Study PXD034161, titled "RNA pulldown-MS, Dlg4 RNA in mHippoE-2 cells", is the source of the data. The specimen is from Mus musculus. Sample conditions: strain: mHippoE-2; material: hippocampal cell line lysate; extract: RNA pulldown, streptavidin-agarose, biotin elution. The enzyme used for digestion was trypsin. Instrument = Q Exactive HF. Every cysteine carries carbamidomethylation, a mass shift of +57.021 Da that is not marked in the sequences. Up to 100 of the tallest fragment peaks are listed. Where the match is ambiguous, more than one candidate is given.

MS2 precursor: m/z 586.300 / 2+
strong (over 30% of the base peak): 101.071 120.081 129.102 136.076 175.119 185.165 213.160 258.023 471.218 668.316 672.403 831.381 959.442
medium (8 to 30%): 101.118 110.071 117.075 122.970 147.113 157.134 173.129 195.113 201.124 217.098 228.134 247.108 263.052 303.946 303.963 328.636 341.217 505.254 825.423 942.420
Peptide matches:
* IVQYYGCLR (prob. 0.99)
Modifications: only the fixed ones | Chemical formula: C53H82N14O14S | Explained intensity: 46% | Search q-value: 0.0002 | Precursor neutral mass: 1170.585 Da | Stretches of unproven order: I1-V2, G6-L8
Peak identities: 101.071 [imm(Q)] | 136.076 [imm(Y)] | 175.119 [y1] | 185.165 [a2] | 213.160 [b2] | 228.134 [internal VQ] | 341.217 [b3] | 505.254 [y4] | 668.316 [y5] | 831.381 [y6] | 942.420 [y7-17] | 959.442 [y7]